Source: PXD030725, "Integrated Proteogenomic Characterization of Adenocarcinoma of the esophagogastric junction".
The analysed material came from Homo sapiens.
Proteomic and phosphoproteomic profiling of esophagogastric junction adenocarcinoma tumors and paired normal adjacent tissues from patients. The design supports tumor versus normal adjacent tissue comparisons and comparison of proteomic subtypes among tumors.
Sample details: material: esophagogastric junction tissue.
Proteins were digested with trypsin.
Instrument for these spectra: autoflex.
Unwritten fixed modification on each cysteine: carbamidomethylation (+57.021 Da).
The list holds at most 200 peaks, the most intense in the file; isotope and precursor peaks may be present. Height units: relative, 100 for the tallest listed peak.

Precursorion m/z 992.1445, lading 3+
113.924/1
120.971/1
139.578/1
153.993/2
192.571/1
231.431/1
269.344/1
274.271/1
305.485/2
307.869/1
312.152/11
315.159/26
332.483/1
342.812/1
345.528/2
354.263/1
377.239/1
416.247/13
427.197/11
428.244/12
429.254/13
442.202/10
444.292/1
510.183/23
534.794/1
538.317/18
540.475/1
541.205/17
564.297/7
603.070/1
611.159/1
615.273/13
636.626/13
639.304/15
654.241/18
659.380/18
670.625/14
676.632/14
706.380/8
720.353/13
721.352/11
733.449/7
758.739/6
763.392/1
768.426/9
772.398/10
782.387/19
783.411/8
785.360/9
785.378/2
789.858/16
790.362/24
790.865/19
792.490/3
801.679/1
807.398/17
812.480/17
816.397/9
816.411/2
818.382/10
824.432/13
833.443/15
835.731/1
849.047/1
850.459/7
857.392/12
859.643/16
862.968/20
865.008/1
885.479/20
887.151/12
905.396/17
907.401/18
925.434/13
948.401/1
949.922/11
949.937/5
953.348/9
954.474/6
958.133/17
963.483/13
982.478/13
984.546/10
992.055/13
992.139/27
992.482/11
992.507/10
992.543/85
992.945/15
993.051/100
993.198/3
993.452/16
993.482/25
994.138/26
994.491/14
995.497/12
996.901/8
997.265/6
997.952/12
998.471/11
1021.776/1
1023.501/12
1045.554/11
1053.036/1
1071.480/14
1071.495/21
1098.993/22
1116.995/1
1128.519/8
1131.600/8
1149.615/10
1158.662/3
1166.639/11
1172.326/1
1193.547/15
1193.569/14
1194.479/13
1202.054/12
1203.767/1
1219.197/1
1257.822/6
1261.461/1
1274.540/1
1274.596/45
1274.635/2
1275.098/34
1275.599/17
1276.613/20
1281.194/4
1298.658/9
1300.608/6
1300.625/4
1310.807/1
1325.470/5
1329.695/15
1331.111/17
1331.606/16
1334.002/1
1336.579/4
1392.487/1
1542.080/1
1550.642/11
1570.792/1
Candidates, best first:
1. NSLIYELFSVMVHSGSAAGGHYYACIK (prob. 60%)
Peak assignments:
992.139: precursor 3+
315.159: b3
790.362: y15 2+ isotope
1071.495: y20 2+
790.865: y15 2+ 2nd isotope
789.858: y15 2+
833.443: b7
1193.547: y11-NH3
982.478: b19 2+
963.483: b8-NH3
720.353: b6
997.952: y19 2+
428.244: b4
721.352: b6 isotope
992.482: precursor 3+ isotope
1336.579: y13-H2O
816.411: b7-NH3